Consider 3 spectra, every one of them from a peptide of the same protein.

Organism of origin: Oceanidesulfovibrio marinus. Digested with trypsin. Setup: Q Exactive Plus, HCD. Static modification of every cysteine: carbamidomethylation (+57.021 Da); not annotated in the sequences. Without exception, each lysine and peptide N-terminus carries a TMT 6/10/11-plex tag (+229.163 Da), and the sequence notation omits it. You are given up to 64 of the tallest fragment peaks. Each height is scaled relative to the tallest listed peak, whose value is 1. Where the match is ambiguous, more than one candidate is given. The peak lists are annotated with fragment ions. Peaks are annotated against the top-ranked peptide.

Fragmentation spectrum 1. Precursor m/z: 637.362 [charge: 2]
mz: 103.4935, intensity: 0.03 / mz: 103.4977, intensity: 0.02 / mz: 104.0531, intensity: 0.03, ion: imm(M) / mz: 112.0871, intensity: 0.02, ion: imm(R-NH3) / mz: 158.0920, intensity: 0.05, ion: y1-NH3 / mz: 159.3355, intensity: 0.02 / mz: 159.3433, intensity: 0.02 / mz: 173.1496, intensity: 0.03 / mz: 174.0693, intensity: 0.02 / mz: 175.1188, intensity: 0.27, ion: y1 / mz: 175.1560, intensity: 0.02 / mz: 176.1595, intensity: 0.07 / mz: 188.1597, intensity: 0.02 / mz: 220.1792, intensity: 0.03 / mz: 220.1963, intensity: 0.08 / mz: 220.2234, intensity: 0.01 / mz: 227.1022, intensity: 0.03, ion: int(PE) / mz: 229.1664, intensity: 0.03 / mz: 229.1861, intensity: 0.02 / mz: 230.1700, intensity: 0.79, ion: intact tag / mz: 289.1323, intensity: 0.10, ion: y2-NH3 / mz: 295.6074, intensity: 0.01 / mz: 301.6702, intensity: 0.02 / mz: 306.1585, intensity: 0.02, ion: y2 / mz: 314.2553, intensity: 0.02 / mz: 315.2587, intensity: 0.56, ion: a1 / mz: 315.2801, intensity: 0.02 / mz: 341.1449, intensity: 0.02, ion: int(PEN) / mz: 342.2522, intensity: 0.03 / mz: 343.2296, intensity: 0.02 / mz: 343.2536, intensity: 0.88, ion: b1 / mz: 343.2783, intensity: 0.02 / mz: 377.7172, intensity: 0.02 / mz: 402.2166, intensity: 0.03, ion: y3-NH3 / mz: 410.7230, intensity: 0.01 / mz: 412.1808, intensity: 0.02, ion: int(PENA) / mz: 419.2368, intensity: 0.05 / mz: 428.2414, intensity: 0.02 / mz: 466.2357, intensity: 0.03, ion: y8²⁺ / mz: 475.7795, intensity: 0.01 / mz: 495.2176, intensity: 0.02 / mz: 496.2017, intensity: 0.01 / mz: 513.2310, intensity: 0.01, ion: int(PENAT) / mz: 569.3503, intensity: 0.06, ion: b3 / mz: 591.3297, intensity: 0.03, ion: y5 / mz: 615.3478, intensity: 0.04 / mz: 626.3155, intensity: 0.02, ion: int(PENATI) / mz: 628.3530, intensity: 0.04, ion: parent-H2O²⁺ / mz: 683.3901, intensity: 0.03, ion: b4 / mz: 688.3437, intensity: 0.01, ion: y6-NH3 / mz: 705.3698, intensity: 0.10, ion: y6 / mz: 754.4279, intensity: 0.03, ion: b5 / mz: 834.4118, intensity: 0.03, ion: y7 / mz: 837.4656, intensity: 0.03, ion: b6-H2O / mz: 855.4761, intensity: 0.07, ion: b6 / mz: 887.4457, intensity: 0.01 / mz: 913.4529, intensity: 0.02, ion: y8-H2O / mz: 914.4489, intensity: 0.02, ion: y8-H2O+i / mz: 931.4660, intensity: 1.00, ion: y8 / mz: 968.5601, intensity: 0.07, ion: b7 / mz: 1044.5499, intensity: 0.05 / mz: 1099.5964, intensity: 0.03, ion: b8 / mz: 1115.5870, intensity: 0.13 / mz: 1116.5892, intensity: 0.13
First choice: IPENATIMR (prob. 0.99)

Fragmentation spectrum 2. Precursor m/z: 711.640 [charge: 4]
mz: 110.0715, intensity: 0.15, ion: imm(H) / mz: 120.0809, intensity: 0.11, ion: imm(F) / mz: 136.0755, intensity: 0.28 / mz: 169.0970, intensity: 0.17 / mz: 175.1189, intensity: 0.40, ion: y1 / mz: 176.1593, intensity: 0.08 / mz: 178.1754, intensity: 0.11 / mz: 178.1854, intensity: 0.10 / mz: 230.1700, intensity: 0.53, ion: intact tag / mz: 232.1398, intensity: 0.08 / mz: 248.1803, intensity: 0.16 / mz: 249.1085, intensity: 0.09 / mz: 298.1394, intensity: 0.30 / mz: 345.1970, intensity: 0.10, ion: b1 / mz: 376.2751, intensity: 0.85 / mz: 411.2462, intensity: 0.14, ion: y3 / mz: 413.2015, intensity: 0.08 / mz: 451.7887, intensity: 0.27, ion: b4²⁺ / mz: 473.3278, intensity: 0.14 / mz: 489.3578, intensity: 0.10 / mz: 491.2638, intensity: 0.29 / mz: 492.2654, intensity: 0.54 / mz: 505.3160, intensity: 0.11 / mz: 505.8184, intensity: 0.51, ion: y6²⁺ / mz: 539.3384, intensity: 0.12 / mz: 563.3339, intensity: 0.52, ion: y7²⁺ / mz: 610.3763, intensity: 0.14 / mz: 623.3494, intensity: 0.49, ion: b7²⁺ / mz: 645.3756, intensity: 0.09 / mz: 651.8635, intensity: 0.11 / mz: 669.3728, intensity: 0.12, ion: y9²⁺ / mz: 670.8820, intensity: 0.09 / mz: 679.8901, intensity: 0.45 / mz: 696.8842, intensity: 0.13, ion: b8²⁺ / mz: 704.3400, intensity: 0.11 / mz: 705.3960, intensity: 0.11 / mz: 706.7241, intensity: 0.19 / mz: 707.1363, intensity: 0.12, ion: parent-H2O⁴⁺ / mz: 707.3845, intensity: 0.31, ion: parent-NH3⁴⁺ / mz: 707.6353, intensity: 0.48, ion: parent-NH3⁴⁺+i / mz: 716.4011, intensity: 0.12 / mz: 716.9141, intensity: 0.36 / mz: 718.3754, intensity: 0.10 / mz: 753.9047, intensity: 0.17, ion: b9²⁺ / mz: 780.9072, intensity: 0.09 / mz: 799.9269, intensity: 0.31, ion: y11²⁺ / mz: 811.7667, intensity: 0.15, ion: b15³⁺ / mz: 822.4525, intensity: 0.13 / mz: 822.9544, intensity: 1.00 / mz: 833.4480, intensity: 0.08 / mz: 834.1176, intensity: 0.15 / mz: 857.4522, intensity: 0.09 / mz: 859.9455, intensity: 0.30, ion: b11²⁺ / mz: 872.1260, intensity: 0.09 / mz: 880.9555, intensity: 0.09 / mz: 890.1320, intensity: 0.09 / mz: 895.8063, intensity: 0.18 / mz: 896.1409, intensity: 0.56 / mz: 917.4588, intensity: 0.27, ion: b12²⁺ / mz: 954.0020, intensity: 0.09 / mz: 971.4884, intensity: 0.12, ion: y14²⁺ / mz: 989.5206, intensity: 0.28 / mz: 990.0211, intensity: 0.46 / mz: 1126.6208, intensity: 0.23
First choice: DLSKPMDFNPDDIKEHVR (prob. 0.99)

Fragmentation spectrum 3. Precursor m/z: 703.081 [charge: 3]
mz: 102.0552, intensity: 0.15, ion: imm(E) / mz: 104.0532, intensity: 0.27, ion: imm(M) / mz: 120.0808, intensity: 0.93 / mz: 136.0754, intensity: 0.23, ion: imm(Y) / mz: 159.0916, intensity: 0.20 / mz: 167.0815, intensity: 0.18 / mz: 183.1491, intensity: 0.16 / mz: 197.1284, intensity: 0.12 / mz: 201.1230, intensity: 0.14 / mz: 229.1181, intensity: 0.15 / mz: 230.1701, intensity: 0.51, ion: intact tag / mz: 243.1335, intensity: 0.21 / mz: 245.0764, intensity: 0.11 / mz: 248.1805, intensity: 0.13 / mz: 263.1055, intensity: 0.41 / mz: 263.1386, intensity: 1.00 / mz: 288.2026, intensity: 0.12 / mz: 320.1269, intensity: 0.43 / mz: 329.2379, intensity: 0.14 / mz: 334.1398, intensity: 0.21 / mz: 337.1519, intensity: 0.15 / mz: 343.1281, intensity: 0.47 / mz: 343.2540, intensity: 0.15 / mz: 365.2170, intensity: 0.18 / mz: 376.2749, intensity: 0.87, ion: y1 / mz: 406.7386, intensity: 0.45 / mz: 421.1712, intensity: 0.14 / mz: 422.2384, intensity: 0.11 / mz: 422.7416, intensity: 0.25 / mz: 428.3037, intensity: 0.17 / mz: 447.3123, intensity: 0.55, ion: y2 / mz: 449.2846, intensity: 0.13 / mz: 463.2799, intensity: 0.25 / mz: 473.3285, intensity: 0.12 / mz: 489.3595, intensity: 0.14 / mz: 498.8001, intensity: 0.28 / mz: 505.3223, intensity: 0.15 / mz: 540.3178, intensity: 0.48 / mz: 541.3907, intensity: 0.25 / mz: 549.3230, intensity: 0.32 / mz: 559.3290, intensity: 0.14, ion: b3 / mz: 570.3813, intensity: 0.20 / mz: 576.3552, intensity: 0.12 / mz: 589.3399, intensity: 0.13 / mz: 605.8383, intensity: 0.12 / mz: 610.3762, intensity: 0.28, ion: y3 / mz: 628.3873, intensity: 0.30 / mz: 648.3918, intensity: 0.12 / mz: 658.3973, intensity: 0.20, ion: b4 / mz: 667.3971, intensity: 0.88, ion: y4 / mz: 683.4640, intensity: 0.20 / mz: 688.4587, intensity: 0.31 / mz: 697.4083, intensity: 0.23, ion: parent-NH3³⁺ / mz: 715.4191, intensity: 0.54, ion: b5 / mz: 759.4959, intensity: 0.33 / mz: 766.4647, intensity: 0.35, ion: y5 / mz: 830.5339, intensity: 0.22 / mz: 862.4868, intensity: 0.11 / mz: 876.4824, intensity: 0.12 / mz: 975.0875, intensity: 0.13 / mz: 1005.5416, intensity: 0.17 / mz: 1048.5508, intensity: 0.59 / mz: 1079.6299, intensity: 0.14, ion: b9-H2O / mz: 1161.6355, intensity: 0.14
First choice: SIEVGPLATMLVGYAK (prob. 0.99)

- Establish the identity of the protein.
  Periplasmic [NiFe] hydrogenase large subunit (DQK91_07035, A0A6P1ZIP9).

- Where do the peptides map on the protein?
  IPENATIMR (91-99), DLSKPMDFNPDDIKEHVR (310-327), SIEVGPLATMLVGYAK (369-384).

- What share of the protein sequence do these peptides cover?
  Covered: 43 of 554 residues = 8%.